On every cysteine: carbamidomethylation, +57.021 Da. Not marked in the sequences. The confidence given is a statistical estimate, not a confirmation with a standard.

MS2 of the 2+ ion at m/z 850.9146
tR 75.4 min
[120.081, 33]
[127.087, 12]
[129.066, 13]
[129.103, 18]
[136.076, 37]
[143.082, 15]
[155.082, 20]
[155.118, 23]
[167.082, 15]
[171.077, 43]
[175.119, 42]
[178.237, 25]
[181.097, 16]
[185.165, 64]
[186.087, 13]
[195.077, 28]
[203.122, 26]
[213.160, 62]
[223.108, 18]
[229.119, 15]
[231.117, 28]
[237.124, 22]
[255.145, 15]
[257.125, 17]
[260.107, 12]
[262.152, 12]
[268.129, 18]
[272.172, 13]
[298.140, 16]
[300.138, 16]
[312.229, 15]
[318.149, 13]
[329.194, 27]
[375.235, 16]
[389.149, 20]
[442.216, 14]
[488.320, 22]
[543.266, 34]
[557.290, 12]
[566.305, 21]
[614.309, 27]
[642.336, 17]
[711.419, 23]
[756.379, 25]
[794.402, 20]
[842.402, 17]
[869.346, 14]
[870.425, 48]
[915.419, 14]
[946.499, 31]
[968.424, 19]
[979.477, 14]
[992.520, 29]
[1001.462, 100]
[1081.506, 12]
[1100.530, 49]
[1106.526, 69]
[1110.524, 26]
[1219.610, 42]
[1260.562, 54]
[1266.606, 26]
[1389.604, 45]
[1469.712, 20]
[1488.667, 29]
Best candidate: LVVECVMNNVTCTR[Label:13C(6)] [0.99]
PTMs: a heavy SILAC label on R14
Chemical formula: C62[13C]6H119N21O23S3
Precursor error: -0.3 ppm
Bonds covered: 10 of 13
Protein's organism: Homo sapiens
Residues whose order the peaks leave open: L1-V2, C12-R14
Matched peaks: a2 at 185.165; b2 at 213.160; b3 at 312.229; int(VEC) at 389.149; y3 at 442.216; y4 at 543.266; y5 at 642.336; y6 at 756.379; precursor-NH3²⁺ at 842.402; y7 at 870.425; y8 at 1001.462; y9 at 1100.530; y10 at 1260.562; y11 at 1389.604; y12 at 1488.667

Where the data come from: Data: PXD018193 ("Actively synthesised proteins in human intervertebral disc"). This one is from Homo sapiens. Sample conditions: material: nucleus pulposus; clinical group: adolescent idiopathic scoliosis (young, non-degenerated); treatment: ex vivo explant culture with heavy arginine and lysine in hypoxia (1% oxygen); time: 7 days; medium: arginine- and lysine-free alpha-MEM with 10% dialysed FBS, Arg6 and Lys4. Protease: trypsin. Fragment spectra were generated by HCD and measured on Orbitrap Fusion Lumos.